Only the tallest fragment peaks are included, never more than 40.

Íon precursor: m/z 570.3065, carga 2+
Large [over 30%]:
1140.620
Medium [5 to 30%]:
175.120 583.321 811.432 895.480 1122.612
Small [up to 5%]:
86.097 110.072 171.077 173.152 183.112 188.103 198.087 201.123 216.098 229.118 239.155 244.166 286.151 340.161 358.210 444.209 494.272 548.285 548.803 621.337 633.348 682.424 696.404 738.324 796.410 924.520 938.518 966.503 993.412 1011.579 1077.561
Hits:
  NTIDIPQNPK (secure)
Modifications: none; Formula: C49H82N14O17; Precursor mass error: +0.2 ppm; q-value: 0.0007; Organism: Homo sapiens; Measured neutral mass: 1138.598 Da; Stretches of unproven order: N1-T2, P6-Q7, P9-K10
What each peak is:
86.097,imm(L/I)
188.103,a2
198.087,b2-H2O
216.098,b2
244.166,y2
340.161,int(PQN)
358.210,y3
444.209,b4
583.321,y5
696.404,y6
811.432,y7
924.520,y8

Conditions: In terms of species, the sample is from Homo sapiens. Enzyme field: none; sample not digested. Spectrometer: orbitrap.